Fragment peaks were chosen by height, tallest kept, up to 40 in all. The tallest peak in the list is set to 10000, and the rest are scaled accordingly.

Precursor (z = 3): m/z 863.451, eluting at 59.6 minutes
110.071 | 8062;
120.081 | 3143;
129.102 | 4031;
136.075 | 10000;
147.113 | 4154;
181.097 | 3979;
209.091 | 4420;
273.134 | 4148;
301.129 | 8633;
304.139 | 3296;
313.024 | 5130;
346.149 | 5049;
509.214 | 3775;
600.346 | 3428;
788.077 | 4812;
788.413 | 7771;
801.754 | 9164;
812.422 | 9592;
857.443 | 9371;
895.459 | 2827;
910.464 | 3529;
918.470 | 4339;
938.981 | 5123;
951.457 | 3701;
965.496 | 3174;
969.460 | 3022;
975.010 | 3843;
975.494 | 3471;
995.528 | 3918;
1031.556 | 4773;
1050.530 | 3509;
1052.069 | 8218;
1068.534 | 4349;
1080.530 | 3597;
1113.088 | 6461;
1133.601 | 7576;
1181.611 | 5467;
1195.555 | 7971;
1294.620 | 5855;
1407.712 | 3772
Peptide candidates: {"[Acetyl]-SPHYLLSEVILVDDASERDFLK": "fairly confident"}
Modifications: acetylation on the N-terminus | Formula: C117H182N28O38 | Theoretical neutral mass: 2587.3170 Da | Bond coverage: 13 of 21 | Protein: Polypeptide N-acetylgalactosaminyltransferase 13 (GALNT13, Q8IUC8) | Location: 142-163 | Taxon: Homo sapiens | Stretches of unproven order: S1-P2, S7-E8, A15-L21
Peak identities:
mz,ion
110.071,H immonium
120.081,F immonium
129.102,y1-18
136.075,Y immonium
147.113,y1
209.091,b2-18
273.134,internal HY-28
301.129,internal HY
346.149,b3-18
509.214,b4-18
788.077,y20^3
788.413,y20^3 13C
812.422,b14^2
857.443,p-18^3
918.470,y16^2
951.457,b8-18
965.496,y8
969.460,b8
975.010,y17^2
1031.556,y18^2
1050.530,b9-18
1068.534,b9
1080.530,y9
1113.088,y19^2
1181.611,b10
1195.555,y10
1294.620,y11
1407.712,y12

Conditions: The analysed material came from Homo sapiens. The protease here was trypsin. The peptide ions were fragmented by HCD.